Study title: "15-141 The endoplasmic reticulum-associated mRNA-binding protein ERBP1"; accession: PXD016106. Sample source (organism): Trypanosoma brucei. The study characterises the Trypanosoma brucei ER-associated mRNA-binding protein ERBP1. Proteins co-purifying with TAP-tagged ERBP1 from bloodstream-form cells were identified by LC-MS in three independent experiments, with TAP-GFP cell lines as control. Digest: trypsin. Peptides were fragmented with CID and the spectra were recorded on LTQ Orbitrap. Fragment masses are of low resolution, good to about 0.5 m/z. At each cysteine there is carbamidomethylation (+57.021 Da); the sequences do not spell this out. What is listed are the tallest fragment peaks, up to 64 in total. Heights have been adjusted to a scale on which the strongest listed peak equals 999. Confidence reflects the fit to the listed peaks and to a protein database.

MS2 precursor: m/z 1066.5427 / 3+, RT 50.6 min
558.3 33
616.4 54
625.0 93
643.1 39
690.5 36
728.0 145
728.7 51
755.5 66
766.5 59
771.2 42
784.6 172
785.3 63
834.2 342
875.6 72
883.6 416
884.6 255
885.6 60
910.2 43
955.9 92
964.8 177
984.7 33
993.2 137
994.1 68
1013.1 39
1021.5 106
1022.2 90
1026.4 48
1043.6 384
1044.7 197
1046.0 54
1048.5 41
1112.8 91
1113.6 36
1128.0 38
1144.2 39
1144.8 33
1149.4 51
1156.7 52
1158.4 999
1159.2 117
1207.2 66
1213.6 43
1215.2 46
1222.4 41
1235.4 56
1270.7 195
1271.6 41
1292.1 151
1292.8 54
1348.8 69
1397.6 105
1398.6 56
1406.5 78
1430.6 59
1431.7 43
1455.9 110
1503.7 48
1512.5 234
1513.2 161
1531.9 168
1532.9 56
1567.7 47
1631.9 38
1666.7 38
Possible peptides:
#1 SRIHFNPTETTIGIVTCGGICPGLNDVIR, probability 99%
Elemental formula: C137H225N41O43S2; Intensity explained: 69%; Protein match: ATP-dependent 6-phosphofructokinase (pfk, O15648); Species: Trypanosoma brucei; Order taken from the database: S1-N6, P7-G13, P22-G23
Assigned peaks: b21^2+ 1158.4; y8 883.6; y9 1043.6; b15^2+ 834.2; b28^2+ 1512.5; y9 isotope 1044.7; y12 1270.7; b17^2+ 964.8; b14^2+ 784.6; y14 1531.9; b24^2+ 1292.1; b13^2+ 728.0; b18^2+ 993.2; b27^2+ 1455.9; b19^2+ 1021.5; b17-H2O^2+ or b17-NH3^2+ 955.9; b26^2+ 1406.5; b25^2+ 1348.8; b6 755.5; y14^2+ 766.5; y13 1430.6; y14 isotope 1532.9; b23^2+ 1235.4; y5 616.4; y10 1156.7; b14 1567.7; y13 isotope 1431.7; y11 1213.6; y12 isotope 1271.6; y23^2+ 1222.4